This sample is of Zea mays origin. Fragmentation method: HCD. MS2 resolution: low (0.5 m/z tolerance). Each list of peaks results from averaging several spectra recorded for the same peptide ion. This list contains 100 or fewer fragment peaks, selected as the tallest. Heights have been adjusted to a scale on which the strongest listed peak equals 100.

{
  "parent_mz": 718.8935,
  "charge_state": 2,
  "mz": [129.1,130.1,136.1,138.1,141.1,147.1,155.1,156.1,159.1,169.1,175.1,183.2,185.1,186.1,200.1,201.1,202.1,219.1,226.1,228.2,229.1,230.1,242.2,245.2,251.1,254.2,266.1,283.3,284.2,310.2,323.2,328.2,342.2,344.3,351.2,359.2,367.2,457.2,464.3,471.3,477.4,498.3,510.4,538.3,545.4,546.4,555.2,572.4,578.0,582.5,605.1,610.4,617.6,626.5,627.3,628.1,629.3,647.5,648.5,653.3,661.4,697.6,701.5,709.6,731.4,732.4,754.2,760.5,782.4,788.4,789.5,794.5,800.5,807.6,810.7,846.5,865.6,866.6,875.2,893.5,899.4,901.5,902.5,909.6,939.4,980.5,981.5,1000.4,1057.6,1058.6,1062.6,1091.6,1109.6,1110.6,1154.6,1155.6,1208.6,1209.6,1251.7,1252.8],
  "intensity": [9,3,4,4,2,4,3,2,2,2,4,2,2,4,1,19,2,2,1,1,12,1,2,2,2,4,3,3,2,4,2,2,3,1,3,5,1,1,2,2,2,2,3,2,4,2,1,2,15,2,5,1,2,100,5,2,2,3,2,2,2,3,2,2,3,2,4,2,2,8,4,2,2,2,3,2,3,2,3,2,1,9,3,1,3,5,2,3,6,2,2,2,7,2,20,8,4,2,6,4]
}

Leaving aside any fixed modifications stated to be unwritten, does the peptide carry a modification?
None.

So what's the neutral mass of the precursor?
Mass (neutral) 1435.772 Da, computed as (m/z − 1.00728) × 2.

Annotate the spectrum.
159.1 imm W | 169.1 b2-NH3 | 175.1 y1 | 186.1 b2 | 266.1 b3-NH3 | 283.3 b3 | 342.2 y3-NH3 | 359.2 y3 | 545.4 y4 | 546.4 y4 isotope | 578.0 y10²⁺ | 626.5 y11²⁺ | 731.4 y5 | 732.4 y5 isotope | 788.4 y6 | 789.5 y6 isotope | 901.5 y7 | 902.5 y7 isotope | 1057.6 y9 | 1058.6 y9 isotope | 1154.6 y10 | 1155.6 y10 isotope | 1251.7 y11 | 1252.8 y11 isotope

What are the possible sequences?
GKPPGVLGWWPSR
Estimated confidence: 0.99